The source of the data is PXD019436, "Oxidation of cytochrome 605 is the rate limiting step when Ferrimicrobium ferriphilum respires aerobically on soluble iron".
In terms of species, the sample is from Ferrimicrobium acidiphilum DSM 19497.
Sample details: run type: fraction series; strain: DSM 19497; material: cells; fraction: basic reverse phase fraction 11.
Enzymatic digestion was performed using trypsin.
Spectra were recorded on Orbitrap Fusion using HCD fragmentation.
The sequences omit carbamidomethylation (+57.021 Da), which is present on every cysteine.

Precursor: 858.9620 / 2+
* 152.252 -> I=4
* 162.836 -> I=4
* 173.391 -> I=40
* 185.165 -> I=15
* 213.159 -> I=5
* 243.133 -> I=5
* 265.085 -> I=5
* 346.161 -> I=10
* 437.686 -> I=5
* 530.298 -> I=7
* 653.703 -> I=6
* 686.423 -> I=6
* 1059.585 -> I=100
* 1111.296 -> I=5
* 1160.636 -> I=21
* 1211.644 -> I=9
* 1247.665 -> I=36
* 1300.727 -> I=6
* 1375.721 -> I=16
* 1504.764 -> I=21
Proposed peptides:
  VIEGASTPFEVAEVLR (0.90)
Modifications: none | Calculated mass: 1715.9094 Da | Mass error: +0.0 ppm | Bond coverage: 6 of 15 | Source protein: Hydroxyacylglutathione hydrolase (gloB2, A0A0D8FVA7) | Species: Ferrimicrobium acidiphilum | Measured neutral mass: 1715.909 Da | Order taken from the database: V1-I2, G4-A5, P8-E10, V11-R16
Ion assignments:
y6 686.423
y9 1059.585
y9^2+ 530.298
y10 1160.636
y11 1247.665
y13 1375.721
y14 1504.764
b2 213.159
a2 185.165
internal IE 243.133